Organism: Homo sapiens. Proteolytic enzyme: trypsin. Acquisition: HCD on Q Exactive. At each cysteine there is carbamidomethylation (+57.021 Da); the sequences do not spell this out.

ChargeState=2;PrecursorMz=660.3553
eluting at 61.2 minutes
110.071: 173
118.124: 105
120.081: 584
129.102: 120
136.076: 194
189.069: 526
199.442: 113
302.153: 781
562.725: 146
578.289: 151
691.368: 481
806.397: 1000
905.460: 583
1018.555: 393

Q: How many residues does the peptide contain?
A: 12 residues.

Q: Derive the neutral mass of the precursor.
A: 1318.696 Da, where the mass equals 2 times (m/z − 1.00728).

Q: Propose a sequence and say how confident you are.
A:
#1 MGLLVDLTNTSR (prob. 0.99)

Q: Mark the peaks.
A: 578.29 y5 | 691.37 y6 | 806.40 y7 | 905.46 y8 | 1018.56 y9 | 189.07 b2 | 302.15 b3

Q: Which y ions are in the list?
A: y5, y6, y7, y8 and y9.

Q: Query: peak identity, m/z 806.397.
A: It is y7 at m/z 806.397: the last 7 residues (DLTNTSR), charge 1+.